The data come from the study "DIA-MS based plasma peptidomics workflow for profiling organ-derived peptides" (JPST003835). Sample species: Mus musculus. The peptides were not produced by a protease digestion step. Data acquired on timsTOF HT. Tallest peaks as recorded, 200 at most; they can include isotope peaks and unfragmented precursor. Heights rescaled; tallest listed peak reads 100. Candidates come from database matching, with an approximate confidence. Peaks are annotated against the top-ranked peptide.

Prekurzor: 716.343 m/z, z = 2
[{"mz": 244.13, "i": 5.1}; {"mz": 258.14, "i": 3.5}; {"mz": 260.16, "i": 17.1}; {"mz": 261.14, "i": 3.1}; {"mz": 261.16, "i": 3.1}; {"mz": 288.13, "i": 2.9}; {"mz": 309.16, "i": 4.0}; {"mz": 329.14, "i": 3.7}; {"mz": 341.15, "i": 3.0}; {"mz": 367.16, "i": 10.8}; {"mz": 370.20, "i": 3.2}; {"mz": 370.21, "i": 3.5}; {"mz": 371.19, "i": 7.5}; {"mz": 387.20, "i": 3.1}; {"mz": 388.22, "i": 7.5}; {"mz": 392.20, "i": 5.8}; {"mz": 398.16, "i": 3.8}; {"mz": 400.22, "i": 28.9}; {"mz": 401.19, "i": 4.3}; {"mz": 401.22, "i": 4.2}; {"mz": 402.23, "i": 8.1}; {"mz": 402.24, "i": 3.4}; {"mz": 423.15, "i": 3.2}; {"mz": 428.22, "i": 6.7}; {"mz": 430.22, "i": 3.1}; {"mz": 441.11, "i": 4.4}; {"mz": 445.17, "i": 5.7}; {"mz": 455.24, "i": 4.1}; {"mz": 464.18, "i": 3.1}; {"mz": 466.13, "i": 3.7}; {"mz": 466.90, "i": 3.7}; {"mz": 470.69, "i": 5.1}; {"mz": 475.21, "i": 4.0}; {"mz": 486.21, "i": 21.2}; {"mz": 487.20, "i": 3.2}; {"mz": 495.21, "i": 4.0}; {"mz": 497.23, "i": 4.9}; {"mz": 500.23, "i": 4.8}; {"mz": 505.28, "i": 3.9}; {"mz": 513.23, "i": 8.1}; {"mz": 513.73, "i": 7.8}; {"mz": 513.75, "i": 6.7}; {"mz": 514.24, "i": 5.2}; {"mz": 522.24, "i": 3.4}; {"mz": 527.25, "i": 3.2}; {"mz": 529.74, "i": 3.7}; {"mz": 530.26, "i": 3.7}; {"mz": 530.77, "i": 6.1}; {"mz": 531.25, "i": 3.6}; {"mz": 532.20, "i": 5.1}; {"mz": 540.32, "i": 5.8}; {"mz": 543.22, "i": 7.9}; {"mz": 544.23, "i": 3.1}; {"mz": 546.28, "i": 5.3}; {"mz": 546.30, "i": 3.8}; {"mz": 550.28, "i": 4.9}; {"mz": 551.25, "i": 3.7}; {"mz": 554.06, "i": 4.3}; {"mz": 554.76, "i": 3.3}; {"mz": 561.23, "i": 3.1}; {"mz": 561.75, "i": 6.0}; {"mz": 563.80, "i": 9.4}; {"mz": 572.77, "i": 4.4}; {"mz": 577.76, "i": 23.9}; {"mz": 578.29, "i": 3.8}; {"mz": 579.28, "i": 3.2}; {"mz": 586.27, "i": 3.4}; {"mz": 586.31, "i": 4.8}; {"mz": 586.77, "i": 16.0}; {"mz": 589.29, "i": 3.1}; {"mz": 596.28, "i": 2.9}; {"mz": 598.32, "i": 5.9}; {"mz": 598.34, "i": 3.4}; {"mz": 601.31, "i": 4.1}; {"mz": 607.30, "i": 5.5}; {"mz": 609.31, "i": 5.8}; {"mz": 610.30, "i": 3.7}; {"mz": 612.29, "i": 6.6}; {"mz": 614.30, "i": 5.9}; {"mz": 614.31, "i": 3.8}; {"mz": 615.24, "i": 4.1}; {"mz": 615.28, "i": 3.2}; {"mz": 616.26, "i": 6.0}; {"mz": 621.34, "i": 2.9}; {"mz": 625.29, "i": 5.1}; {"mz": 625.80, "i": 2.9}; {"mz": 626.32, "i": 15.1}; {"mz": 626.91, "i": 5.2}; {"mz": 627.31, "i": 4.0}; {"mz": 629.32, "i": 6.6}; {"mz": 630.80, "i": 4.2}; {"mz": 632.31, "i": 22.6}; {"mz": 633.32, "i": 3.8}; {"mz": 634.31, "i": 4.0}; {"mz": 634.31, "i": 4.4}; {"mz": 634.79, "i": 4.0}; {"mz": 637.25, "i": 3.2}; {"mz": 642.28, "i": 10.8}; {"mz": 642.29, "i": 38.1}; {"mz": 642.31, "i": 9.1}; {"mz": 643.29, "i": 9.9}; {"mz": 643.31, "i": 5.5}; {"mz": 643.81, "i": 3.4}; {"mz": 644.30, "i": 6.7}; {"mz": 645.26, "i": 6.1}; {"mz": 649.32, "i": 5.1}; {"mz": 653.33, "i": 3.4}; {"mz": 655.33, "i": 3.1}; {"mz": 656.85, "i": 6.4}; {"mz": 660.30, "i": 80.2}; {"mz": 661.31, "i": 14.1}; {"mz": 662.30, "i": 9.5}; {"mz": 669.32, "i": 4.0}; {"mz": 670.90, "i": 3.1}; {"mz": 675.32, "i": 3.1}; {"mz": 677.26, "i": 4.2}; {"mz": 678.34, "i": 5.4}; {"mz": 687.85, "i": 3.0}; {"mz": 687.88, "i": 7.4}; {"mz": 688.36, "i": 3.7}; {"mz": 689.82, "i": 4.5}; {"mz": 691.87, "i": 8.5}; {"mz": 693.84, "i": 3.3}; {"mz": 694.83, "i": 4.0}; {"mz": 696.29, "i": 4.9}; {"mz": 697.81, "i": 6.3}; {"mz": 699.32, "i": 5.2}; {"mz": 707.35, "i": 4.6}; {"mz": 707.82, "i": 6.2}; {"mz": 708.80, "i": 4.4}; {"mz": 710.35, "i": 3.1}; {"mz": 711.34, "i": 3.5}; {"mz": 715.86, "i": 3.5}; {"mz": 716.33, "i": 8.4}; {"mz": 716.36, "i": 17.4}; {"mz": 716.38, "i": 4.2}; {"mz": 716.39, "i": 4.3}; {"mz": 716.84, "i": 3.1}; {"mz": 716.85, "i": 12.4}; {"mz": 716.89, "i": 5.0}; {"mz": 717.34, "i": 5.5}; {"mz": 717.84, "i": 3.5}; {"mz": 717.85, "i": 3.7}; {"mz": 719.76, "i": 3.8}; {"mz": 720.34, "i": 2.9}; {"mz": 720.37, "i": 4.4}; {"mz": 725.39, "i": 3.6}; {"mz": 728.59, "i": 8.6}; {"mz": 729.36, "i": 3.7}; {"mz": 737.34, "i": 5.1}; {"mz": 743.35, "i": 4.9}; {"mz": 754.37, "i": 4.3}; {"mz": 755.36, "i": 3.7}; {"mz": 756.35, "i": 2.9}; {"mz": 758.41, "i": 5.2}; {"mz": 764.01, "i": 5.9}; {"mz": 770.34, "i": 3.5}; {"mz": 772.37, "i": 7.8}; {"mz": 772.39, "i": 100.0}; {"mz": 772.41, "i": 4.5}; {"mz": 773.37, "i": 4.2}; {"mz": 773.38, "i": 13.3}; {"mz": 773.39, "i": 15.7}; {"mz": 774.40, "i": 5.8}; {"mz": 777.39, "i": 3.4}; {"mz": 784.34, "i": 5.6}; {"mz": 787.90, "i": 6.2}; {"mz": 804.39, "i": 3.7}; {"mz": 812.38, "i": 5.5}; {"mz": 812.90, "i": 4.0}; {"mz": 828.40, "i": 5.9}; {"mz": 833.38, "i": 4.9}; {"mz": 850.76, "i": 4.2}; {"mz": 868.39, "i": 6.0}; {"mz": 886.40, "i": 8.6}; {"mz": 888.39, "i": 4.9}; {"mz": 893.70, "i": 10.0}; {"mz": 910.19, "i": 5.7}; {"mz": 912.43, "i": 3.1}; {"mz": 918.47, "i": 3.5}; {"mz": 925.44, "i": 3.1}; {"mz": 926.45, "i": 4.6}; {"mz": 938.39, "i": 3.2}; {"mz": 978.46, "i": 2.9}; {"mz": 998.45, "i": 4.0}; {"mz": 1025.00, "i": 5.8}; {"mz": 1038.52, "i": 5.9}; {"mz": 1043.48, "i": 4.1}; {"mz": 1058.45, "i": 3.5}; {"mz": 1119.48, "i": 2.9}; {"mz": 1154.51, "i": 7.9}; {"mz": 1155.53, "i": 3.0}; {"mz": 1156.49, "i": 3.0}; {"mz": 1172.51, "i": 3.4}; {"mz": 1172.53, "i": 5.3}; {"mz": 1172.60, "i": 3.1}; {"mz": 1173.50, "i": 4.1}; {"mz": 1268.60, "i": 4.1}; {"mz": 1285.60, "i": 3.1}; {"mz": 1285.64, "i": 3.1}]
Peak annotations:
mz,ion
772.39,y7+
660.30,b6+
642.29,b6-H2O+
400.22,KDGV internal
577.76,b11-H2O++
632.31,a6+
486.21,b4-H2O+
260.16,y2+
586.77,b11++
626.32,PEGTQL internal
661.31,b6+ 13C
643.29,b6-H2O+ 13C
886.40,b8+
513.23,PEGTQ internal
543.22,b5-H2O+
1154.51,b11-H2O+
371.19,y3-NH3+
388.22,y3+
644.30,b6-H2O+ 13C2
707.82,precursor-NH3++
868.39,b8-H2O+
1172.53,b11+
514.24,PEGTQ internal 13C
244.13,KD internal
586.31,y11++
707.35,precursor-H2O++
634.31,b12-H2O++
754.37,y7-H2O+
401.22,KDGV internal 13C
1268.60,b12-NH3+
634.79,b12-NH3++
546.30,y5+
755.36,y7-NH3+
370.21,y3-H2O+
1285.60,b12+
261.16,y2+ 13C
561.23,b5+
1155.53,b11-H2O+ 13C
Interpretation: EMKDGVPEGTQLQ
Match probability: 90%
Mods: none
Share of listed intensity explained: 40%
Organism: Mus musculus
Order not fixed by the main ion series: E1-M2, K3-G5, P7-E8, G9-T10